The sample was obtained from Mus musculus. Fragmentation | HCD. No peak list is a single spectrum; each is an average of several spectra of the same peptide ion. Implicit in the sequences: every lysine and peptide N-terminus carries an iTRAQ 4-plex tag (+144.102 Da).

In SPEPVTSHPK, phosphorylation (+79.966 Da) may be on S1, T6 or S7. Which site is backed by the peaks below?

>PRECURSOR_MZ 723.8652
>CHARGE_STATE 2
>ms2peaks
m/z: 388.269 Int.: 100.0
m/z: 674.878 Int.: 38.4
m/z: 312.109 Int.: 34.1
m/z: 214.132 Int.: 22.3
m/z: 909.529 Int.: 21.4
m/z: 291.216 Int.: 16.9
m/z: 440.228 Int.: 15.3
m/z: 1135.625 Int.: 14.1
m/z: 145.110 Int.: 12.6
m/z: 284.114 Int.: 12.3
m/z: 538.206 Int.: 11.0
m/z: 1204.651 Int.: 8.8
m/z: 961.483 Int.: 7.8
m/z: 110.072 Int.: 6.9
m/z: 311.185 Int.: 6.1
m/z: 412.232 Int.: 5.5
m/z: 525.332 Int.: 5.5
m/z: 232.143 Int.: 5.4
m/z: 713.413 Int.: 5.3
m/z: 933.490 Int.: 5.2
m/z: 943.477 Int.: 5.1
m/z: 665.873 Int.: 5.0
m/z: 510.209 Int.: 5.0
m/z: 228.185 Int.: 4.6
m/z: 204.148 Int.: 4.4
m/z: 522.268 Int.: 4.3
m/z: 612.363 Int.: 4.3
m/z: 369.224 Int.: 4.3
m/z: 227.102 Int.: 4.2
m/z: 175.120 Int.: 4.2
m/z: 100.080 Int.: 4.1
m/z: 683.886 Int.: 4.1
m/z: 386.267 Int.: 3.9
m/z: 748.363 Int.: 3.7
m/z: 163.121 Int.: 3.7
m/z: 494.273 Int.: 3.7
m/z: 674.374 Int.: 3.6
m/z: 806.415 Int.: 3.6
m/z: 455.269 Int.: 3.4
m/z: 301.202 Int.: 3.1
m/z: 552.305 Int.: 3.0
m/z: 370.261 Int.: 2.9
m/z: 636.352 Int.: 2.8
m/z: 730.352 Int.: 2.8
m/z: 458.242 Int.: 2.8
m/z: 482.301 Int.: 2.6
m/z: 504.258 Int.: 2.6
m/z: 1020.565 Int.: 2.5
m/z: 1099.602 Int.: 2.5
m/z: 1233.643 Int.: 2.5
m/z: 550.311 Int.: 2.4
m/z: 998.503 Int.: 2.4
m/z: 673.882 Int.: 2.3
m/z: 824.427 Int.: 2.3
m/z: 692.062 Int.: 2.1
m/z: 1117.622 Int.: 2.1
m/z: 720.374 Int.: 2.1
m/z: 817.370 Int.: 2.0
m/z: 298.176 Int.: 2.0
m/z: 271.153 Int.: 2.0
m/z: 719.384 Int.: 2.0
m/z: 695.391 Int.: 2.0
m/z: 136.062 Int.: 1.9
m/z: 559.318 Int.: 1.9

Localization to S1 is in line with b1 at 312.109, y7 at 909.529 and y9 at 1135.625; localization to T6 is not. Compatible with b1 at 312.109, y7 at 909.529 and y9 at 1135.625: S1. Not compatible: S7. S1 is the modified position, so the peptide reads S(+79.97)PEPVTSHPK.

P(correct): 0.99
Ion assignments: y2 at 388.269, p-H3PO4++ at 674.878, b1 at 312.109, y7 at 909.529, y1 at 291.216, b3-H3PO4 at 440.228, y9 at 1135.625, tag ion at 145.110, a1 at 284.114, b3 at 538.206, b8-H3PO4 at 961.483, Imm-H at 110.072, b2-H3PO4 at 311.185, y3 at 525.332, y5 at 713.413, a3 at 510.209, internal-PVTSH at 522.268, y4 at 612.363, internal-PE at 227.102, y7++ at 455.269, y2-H2O at 370.261, b5-H3PO4 at 636.352, y8-H2O at 1020.565, b7-H3PO4 at 824.427, y9-H2O at 1117.622, b6-H2O at 817.370, internal-PVT at 298.176, y5-H2O at 695.391, y9-H2O++ at 559.318